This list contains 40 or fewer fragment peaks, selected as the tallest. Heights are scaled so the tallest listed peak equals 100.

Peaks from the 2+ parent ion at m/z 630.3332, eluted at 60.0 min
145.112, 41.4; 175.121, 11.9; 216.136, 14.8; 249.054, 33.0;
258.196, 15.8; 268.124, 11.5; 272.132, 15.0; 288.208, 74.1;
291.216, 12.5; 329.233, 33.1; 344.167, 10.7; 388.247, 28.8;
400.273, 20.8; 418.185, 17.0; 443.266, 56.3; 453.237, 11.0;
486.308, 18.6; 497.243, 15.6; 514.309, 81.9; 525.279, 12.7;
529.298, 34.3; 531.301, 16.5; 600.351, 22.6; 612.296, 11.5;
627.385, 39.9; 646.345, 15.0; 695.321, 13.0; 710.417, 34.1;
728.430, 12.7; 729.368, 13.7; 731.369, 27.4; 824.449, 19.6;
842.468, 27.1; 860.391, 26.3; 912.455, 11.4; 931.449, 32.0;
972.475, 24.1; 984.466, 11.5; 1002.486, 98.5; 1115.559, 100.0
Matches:
  (+144.10)-IAAEAEQDLR	0.99
Modifications: an iTRAQ 4-plex tag on the N-terminus | Error: -9.6 ppm | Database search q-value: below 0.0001 | Protein match: Phosphoserine aminotransferase (serC, B5EPR5) | Position in protein: 50-59 | Organism: Acidithiobacillus ferrooxidans | Order not fixed by the main ion series: Q7-D8
Fragment matches:
| m/z | ion |
|---|---|
| 145.112 | cleaved tag |
| 175.121 | y1 |
| 258.196 | b1 |
| 288.208 | y2 |
| 329.233 | b2 |
| 400.273 | b3 |
| 531.301 | y4 |
| 600.351 | b5 |
| 731.369 | y6 |
| 931.449 | y8 |
| 972.475 | b8 |
| 984.466 | y9-H2O |
| 1002.486 | y9 |

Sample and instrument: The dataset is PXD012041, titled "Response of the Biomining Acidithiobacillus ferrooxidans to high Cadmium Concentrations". The sample analysed here came from Acidithiobacillus ferrooxidans ATCC 53993. The sample: strain: ATCC 53993; material: cells; itraq mix: control (114), adapted to 100 mM CdSO4 (115), 60 min shock in 75 mM CdSO4 (116). Proteins were cut into peptides with trypsin. Spectra were acquired on TripleTOF 5600.